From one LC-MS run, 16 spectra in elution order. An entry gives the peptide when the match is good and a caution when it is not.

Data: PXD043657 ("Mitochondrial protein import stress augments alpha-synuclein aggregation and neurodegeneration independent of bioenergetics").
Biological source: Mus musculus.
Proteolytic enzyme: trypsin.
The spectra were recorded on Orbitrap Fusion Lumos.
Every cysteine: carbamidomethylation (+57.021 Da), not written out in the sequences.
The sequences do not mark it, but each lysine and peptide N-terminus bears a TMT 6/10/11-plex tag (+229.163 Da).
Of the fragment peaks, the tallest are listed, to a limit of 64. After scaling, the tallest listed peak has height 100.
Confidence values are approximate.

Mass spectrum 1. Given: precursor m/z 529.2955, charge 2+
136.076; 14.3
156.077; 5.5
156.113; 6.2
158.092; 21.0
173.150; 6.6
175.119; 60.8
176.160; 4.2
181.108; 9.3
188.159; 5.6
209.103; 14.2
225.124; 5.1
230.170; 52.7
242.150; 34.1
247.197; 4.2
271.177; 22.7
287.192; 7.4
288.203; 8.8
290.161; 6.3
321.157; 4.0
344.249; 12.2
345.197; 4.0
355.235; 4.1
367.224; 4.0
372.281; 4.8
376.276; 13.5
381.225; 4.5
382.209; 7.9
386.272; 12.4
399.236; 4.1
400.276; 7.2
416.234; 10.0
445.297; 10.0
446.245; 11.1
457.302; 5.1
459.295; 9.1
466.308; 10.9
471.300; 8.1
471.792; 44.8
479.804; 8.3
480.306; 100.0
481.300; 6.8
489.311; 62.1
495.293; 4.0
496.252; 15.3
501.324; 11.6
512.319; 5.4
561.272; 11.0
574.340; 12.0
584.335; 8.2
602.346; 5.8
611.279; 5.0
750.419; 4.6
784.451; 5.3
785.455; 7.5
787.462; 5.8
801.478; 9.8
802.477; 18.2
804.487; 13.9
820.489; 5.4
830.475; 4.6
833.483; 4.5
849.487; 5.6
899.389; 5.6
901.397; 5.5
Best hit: none found
Neutral mass: 1056.576 Da

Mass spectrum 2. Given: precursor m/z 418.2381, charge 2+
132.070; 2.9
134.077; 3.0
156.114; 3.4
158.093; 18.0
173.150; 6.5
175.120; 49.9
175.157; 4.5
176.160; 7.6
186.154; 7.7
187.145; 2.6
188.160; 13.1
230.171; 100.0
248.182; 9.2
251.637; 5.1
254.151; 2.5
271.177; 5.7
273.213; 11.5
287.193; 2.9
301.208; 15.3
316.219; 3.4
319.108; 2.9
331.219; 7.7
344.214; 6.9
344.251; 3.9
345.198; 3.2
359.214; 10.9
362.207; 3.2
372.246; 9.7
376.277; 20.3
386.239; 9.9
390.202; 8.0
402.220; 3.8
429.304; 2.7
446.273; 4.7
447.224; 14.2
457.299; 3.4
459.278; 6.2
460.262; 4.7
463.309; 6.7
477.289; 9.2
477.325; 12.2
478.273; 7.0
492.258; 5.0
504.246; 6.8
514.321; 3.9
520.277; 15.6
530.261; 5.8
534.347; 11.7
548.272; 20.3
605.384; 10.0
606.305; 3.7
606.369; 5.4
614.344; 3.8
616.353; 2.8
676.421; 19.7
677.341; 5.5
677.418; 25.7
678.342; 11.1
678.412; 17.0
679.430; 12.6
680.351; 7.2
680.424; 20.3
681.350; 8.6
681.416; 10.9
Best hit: no reliable match
Neutral mass: 834.462 Da

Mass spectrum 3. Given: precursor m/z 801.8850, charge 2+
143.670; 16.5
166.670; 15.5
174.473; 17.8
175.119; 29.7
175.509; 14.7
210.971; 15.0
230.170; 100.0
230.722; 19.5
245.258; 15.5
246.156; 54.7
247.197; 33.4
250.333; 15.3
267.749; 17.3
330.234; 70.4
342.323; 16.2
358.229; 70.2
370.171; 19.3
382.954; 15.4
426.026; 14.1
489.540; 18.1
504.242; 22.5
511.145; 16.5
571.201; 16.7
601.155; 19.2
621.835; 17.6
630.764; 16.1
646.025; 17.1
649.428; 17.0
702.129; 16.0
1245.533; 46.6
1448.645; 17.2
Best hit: QPGTNGEGEEEAR, probability 80% or none of these, probability 20%
Neutral mass: 1601.755 Da
Explained peaks: y1 at 175.119, y2 at 246.156, y4 at 504.242, y12 at 1245.533, b1 at 358.229, a1 at 330.234, internal PGTN at 370.171, whole tag at 230.170

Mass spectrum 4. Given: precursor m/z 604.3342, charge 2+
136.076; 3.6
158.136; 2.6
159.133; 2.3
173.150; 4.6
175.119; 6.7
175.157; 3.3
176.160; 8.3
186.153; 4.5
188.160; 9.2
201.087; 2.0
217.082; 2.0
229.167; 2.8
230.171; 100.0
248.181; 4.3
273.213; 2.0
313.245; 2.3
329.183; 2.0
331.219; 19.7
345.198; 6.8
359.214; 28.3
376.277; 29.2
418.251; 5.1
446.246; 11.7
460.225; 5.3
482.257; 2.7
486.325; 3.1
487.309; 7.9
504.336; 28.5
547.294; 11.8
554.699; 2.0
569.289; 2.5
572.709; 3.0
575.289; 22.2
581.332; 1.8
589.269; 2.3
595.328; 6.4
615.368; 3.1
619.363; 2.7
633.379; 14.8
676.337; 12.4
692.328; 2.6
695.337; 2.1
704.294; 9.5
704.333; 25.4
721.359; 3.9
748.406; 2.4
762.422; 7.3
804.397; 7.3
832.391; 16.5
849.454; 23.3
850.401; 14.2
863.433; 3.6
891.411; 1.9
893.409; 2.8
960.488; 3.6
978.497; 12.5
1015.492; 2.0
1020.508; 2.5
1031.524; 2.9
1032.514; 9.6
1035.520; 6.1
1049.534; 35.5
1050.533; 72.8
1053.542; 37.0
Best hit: no confident match
Neutral mass: 1206.654 Da

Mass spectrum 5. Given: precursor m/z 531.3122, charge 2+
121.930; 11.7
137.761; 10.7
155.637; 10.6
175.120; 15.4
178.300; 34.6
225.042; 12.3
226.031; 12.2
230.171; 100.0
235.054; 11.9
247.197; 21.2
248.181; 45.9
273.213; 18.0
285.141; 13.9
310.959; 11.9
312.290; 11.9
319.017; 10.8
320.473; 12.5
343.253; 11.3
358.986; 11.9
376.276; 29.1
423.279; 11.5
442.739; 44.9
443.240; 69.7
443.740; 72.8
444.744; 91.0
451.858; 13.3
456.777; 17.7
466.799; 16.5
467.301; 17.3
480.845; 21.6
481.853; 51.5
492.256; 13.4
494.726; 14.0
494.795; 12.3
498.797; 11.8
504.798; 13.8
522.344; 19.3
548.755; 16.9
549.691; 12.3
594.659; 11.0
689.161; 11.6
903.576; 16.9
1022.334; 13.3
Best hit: no confident match
Neutral mass: 1060.610 Da

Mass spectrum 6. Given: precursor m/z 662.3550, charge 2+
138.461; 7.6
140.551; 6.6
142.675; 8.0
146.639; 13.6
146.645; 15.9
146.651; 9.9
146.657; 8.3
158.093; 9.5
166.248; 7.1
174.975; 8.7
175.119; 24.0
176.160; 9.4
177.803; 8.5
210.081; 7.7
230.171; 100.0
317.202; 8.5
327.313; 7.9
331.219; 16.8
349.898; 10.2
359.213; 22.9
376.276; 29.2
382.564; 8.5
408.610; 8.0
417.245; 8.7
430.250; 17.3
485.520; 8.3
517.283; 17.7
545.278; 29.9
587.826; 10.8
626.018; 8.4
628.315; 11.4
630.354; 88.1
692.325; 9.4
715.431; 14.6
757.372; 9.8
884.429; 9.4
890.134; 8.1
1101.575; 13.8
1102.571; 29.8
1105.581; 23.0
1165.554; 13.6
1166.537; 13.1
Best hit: EADM(ox)QQK, probability 65% or none of these, probability 35%
Neutral mass: 1322.695 Da
Explained peaks: y1 at 376.276, b1 at 359.213, b2 at 430.250, b3 at 545.278, y4-CH4SO at 715.431, b4-CH4SO at 628.315, b6-CH4SO at 884.429, a1 at 331.219, a3 at 517.283, parent-CH4SO++ at 630.354, whole tag at 230.171

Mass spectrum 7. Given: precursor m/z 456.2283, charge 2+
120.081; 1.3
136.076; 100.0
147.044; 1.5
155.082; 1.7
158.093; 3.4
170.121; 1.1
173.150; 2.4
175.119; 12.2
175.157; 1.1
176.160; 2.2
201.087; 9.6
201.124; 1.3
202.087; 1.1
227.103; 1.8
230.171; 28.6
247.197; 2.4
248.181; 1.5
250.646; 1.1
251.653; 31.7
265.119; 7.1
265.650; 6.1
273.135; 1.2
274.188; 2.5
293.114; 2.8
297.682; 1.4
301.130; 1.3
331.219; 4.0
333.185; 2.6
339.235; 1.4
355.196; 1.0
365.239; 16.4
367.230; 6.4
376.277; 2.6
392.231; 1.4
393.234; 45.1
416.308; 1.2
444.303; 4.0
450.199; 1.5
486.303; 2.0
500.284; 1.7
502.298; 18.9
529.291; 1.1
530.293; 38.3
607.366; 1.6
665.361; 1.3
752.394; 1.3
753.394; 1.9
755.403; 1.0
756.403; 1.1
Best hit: no confident match
Neutral mass: 910.442 Da

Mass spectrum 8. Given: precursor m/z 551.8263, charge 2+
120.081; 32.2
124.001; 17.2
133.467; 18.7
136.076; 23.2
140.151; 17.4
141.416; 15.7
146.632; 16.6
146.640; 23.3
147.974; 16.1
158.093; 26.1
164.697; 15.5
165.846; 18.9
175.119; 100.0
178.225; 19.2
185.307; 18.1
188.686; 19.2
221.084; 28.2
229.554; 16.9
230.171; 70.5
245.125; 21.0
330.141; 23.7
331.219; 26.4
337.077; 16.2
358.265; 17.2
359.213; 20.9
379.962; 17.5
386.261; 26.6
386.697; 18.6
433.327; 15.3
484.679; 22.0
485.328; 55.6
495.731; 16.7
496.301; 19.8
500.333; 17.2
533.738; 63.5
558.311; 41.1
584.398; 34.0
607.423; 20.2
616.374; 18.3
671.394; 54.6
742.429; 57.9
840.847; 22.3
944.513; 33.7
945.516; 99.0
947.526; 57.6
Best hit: EQALAVSR, probability 85% or none of these, probability 15%
Matched intensity: 32%; Backbone bonds with an ion: 6 of 7; Protein's organism: Mus musculus; Neutral mass: 1101.638 Da
Explained peaks: y1 at 175.119, y6 at 616.374, b1 at 359.213, b3 at 558.311, b4 at 671.394, b5 at 742.429, y1-NH3 at 158.093, y2-NH3 at 245.125, a1 at 331.219, whole tag at 230.171

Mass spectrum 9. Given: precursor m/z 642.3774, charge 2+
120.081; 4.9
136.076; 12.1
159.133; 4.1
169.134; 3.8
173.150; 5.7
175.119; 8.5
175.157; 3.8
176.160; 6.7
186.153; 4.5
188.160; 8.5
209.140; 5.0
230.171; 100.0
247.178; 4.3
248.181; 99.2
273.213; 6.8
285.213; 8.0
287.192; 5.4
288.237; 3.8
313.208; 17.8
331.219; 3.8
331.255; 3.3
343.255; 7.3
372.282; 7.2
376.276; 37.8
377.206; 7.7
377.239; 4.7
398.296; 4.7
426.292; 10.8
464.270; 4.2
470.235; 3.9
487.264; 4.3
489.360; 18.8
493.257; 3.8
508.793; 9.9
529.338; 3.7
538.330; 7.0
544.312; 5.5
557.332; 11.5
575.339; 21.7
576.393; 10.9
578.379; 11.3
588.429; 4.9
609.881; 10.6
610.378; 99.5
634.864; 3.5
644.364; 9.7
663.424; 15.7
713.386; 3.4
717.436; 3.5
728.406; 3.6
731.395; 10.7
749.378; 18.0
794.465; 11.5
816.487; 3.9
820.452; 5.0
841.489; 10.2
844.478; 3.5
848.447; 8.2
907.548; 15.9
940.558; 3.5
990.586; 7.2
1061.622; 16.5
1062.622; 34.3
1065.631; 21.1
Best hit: M(ox)LMSSIK, probability 90%
Matched intensity: 43%; Backbone bonds with an ion: 6 of 6; Protein's organism: Mus musculus; Neutral mass: 1282.740 Da
Explained peaks: y1 at 376.276, y2 at 489.360, y3 at 576.393, y4 at 663.424, y5 at 794.465, y6 at 907.548, b1 at 377.206, b2-CH4SO at 426.292, b3-CH4SO at 557.332, b4-CH4SO at 644.364, b5-CH4SO at 731.395, b6-CH4SO at 844.478, parent-CH4SO++ at 610.378, whole tag at 230.171

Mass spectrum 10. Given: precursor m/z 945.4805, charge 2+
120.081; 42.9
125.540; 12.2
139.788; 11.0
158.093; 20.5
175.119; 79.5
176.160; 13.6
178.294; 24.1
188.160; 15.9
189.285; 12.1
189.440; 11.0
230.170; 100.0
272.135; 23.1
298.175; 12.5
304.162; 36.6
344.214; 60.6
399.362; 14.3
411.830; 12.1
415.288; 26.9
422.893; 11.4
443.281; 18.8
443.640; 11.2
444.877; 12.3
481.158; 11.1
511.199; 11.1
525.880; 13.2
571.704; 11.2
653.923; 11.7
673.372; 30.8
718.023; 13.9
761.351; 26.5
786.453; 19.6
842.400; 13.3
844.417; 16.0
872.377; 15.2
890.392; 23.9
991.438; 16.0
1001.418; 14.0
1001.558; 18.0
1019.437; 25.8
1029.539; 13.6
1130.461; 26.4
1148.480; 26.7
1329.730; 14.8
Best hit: no confident match
Neutral mass: 1888.946 Da
Several fragments fit a peptide of similar m/z: TGEEDEEEFFCNR, charge 2, m/z 945.91; its peaks: y1 at 175.119, b5 at 761.351, y6 at 872.377, b6 at 890.392, y7 at 1001.418, b7 at 1019.437, y8 at 1130.461, b8 at 1148.480

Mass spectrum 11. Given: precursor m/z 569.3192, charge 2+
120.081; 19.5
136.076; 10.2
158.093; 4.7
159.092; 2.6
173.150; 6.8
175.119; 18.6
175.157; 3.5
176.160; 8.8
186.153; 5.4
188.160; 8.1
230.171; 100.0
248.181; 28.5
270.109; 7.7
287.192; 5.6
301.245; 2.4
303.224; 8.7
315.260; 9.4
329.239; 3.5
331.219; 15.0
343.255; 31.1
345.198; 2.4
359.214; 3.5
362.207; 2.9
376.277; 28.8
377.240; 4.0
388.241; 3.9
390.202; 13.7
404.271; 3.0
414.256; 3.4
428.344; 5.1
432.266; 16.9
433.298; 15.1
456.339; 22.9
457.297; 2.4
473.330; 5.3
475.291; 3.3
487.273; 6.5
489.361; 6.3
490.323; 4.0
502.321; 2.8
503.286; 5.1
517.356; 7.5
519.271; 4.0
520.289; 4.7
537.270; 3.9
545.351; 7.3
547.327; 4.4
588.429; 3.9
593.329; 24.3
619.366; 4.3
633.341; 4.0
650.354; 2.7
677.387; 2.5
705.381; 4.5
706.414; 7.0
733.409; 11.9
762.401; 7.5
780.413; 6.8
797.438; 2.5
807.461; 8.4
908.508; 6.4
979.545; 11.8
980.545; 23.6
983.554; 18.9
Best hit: FLENMVR, probability 65% or none of these, probability 35%
Neutral mass: 1136.624 Da
Explained peaks: y1 at 175.119, y4 at 519.271, b1 at 377.240, b2 at 490.323, b3 at 619.366, b4 at 733.409, y1-NH3 at 158.093, imm F at 120.081, whole tag at 230.171

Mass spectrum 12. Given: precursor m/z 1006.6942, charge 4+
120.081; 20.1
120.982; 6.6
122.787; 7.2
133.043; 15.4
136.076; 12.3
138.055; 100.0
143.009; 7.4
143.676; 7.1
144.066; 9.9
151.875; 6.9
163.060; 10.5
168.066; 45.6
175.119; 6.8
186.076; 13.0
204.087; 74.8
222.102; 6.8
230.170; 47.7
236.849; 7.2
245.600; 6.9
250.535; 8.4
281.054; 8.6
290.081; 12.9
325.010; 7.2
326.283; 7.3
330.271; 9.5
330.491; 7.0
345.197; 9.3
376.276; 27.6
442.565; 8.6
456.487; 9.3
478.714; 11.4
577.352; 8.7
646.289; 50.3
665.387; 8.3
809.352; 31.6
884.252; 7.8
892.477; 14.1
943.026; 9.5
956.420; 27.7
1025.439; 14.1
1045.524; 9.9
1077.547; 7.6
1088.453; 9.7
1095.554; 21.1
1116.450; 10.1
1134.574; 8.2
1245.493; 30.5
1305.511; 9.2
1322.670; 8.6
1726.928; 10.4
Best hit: no reliable match
Neutral mass: 4022.748 Da

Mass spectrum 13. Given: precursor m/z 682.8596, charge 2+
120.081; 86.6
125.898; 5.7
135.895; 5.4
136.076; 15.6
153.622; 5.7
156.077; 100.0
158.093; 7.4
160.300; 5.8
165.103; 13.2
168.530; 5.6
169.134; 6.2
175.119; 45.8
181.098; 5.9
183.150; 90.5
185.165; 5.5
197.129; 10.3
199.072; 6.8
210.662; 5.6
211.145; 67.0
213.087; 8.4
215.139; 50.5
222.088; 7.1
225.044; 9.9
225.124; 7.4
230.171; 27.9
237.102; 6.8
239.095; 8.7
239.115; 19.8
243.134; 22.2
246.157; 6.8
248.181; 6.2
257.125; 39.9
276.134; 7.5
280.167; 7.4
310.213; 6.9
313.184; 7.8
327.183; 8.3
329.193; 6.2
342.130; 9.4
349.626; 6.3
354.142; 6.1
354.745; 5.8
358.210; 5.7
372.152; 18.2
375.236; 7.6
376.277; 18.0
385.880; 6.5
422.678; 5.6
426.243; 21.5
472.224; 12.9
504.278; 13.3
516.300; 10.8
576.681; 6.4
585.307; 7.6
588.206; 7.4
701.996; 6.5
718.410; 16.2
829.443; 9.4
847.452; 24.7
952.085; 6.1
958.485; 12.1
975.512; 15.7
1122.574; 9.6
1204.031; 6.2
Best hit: unassigned
Neutral mass: 1363.705 Da

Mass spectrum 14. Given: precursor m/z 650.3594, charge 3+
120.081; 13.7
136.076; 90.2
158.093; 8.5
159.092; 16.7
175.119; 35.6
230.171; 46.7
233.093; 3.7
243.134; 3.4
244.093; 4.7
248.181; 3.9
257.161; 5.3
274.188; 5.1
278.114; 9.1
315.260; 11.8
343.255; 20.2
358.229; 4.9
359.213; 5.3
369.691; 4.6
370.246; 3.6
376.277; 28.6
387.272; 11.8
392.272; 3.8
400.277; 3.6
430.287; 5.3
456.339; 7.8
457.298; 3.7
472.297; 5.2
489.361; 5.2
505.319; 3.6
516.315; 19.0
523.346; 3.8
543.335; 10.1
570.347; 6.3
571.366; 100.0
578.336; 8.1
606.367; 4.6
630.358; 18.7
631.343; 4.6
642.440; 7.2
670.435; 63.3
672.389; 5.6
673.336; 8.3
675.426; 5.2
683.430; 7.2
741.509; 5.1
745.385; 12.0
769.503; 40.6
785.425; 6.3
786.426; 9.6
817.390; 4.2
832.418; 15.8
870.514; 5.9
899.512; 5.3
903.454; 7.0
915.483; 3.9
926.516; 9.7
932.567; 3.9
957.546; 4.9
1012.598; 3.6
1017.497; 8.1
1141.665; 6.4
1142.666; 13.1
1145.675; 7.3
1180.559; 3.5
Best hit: no reliable match
Neutral mass: 1948.056 Da

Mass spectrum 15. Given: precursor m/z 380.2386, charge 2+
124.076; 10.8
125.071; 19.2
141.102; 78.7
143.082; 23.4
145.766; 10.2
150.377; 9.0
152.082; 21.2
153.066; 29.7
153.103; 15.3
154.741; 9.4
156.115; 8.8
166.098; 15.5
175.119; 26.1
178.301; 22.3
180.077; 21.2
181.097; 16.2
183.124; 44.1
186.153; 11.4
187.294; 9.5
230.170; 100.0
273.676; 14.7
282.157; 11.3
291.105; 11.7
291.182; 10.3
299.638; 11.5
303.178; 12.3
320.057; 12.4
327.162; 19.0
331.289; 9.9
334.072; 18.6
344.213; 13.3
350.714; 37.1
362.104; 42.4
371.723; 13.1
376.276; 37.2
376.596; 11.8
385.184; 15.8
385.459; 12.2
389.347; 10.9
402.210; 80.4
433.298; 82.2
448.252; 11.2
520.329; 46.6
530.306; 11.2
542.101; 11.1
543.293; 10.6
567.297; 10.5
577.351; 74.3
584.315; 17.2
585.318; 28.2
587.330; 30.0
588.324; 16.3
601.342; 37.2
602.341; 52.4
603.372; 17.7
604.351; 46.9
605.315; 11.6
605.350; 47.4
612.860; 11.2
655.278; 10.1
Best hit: unassigned
Neutral mass: 758.463 Da

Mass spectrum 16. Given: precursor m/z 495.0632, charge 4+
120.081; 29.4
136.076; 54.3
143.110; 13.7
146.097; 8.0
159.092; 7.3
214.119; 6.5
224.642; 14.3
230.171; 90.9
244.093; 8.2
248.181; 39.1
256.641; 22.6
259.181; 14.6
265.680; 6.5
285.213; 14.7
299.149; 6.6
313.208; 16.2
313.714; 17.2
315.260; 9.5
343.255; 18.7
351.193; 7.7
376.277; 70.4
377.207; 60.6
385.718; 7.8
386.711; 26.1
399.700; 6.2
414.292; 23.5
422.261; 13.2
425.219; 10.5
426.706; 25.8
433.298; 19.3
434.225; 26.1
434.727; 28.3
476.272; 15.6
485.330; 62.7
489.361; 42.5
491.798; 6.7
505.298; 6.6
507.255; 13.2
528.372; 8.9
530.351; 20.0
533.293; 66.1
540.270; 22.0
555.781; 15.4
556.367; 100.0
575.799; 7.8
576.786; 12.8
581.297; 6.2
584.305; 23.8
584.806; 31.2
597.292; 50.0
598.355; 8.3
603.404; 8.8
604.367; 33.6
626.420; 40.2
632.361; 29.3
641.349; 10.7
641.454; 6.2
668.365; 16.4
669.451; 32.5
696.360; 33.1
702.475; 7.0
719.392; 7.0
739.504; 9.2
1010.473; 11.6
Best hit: no reliable match
Neutral mass: 1976.224 Da